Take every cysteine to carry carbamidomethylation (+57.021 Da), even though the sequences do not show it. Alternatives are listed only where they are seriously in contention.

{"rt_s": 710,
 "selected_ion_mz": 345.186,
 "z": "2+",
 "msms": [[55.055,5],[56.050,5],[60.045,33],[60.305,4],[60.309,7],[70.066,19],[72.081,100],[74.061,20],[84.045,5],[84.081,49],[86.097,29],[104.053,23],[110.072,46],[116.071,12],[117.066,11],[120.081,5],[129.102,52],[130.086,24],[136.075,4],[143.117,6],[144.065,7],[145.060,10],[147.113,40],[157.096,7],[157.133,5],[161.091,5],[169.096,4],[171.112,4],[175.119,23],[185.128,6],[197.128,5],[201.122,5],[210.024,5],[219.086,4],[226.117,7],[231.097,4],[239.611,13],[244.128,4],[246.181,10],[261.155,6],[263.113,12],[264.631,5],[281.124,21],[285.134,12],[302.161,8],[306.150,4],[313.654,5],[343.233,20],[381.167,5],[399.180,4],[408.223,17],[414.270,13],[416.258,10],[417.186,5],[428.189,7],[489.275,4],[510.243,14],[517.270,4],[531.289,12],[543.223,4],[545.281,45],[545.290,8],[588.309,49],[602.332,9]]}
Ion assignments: {"60.045": "a1", "70.066": "Imm-P", "72.081": "Imm-V", "84.081": "Imm-K-NH3", "104.053": "Imm-M", "117.066": "a2", "129.102": "y1-H2O", "130.086": "y1-NH3", "145.060": "b2", "147.113": "y1", "246.181": "y2", "343.233": "y3", "414.270": "y4", "602.332": "y6"}
Best hit: SGMAPVK
Match confidence: 99%
Mods: none | Bonds covered: 6 of 6 | Precursor neutral mass: 688.357 Da | Order not shown by the fragments: none

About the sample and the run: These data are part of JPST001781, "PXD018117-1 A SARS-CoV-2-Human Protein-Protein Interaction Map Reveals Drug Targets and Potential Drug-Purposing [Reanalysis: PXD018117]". Digestion was done with trypsin. Measured on Q Exactive Plus.